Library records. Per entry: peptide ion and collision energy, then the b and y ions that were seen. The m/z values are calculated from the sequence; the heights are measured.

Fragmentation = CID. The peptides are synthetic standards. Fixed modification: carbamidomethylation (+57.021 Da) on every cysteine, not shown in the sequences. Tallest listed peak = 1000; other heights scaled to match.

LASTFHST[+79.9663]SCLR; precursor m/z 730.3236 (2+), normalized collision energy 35
272.1605,20 (b3)
288.2030,50 (y2)
372.6874,20 (b7(2+))
373.2082,30 (b4)
448.2337,150 (y3)
463.1944,20 (b8(2+))
470.6890,220 (y7(2+))
506.7104,10 (b9(2+))
520.2766,100 (b5)
535.2657,920 (y4)
544.2231,110 (y8(2+))
586.7258,20 (b10(2+))
594.7470,260 (y9(2+))
638.2630,1000 (y10(2+))
643.2678,40 (b11(2+))
657.3355,610 (b6)
673.7816,290 (y11(2+))
716.2797,60 (y5)
744.3675,100 (b7)
803.3117,330 (y6)
925.3815,70 (b8)
940.3707,490 (y7)
1012.4136,40 (b9)
1087.4391,190 (y8)
1172.4442,20 (b10)
1188.4867,40 (y9)
1275.5188,40 (y10)
1285.5283,80 (b11)

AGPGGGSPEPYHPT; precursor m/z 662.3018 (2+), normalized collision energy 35
217.1183,60 (y2)
226.1186,10 (b3)
283.1401,20 (b4)
340.1616,40 (b5)
354.1772,50 (y3)
397.1830,30 (b6)
420.6980,40 (y7(2+))
484.2150,170 (b7)
517.2405,20 (y4)
549.7462,20 (y11(2+))
554.2463,50 (b12(2+))
581.2678,20 (b8)
598.2725,1000 (y12(2+))
602.7727,110 (b13(2+))
614.2933,460 (y5)
626.7833,150 (y13(2+))
710.3104,130 (b9)
743.3359,20 (y6)
840.3887,610 (y7)
927.4207,100 (y8)
970.4265,40 (b11)
984.4421,110 (y9)
1041.4636,70 (y10)
1098.4851,30 (y11)
1107.4854,160 (b12)

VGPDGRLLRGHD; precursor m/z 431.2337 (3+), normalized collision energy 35
136.0555,36 (y2(2+))
157.0972,73 (b2)
291.6534,91 (b6(2+))
328.1252,36 (y3)
348.1954,36 (b7(2+))
355.7008,273 (y6(2+))
369.1768,36 (b4)
404.7374,55 (b8(2+))
462.2621,273 (y8(2+))
482.7880,182 (b9(2+))
484.2263,55 (y4)
511.2987,109 (b10(2+))
519.7756,200 (y9(2+))
568.3020,673 (y10(2+))
579.8282,127 (b11(2+))
582.2994,127 (b6)
596.8127,1000 (y11(2+))
597.3104,891 (y5)
710.3944,55 (y6)

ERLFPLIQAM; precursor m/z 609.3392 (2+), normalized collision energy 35
221.0954,110 (y2)
349.1540,180 (y3)
399.2350,30 (b3)
435.2658,60 (b7(2+))
462.2381,60 (y4)
499.2951,190 (b8(2+))
534.8137,1000 (b9(2+))
544.8179,30 (y9(2+))
546.3035,320 (b4)
575.3221,20 (y5)
672.3749,290 (y6)
756.4403,100 (b6)
819.4433,20 (y7)
869.5244,360 (b7)
932.5274,10 (y8)
997.5829,260 (b8)
1068.6200,70 (b9)

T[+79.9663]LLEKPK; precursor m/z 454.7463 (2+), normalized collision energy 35
147.1128,50 (y1)
244.1656,1000 (y2)
295.1053,60 (b2)
307.6972,70 (y5(2+))
333.1671,20 (b5(2+))
364.2393,170 (y6(2+))
372.2605,170 (y3)
381.6935,30 (b6(2+))
408.1894,110 (b3)
501.3031,320 (y4)
537.2320,60 (b4)
614.3872,540 (y5)
665.3270,30 (b5)
727.4713,190 (y6)
762.3798,30 (b6)

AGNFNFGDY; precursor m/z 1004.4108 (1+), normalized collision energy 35
390.1772,50 (b4)
501.1980,70 (y4)
504.2201,210 (b5)
615.2409,230 (y5)
651.2885,420 (b6)
708.3100,140 (b7)
762.3093,140 (y6)
823.3369,1000 (b8)
876.3522,110 (y7)
933.3737,60 (y8)

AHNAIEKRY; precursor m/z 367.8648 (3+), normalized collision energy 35
182.0812,26 (y1)
209.1033,295 (b2)
233.6423,51 (y3(2+))
298.1635,51 (y4(2+))
323.1462,38 (b3)
338.1823,77 (y2)
354.7056,64 (y5(2+))
390.2242,77 (y6(2+))
394.1833,180 (b4)
447.2456,1000 (y7(2+))
460.7567,64 (b8(2+))
466.2773,154 (y3)
507.2674,90 (b5)
515.7751,308 (y8(2+))
595.3198,256 (y4)
636.3100,26 (b6)
708.4039,26 (y5)

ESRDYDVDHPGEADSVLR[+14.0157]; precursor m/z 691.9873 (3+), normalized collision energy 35
302.2187,30 (y2)
373.1830,20 (b3)
383.6537,10 (b6(2+))
401.2871,40 (y3)
402.2165,10 (y7(2+))
479.2536,790 (y9(2+))
488.3191,380 (y4)
547.7831,150 (y10(2+))
559.2309,320 (b9(2+))
603.3461,140 (y5)
605.2966,70 (y11(2+))
607.7573,70 (b10(2+))
636.2680,50 (b11(2+))
651.2733,30 (b5)
654.8307,680 (y12(2+))
674.3832,290 (y6)
700.7893,50 (b12(2+))
712.3442,40 (y13(2+))
736.3079,70 (b13(2+))
766.3002,470 (b6)
793.8214,310 (b14(2+))
803.4258,150 (y7)
837.3373,30 (b15(2+))
851.3893,50 (y15(2+))
860.4472,320 (y8)
865.3687,70 (b7)
886.8715,20 (b16(2+))
929.4399,20 (y16(2+))
943.4136,100 (b17(2+))
957.5000,1000 (y9)
980.3956,510 (b8)
1117.4545,430 (b9)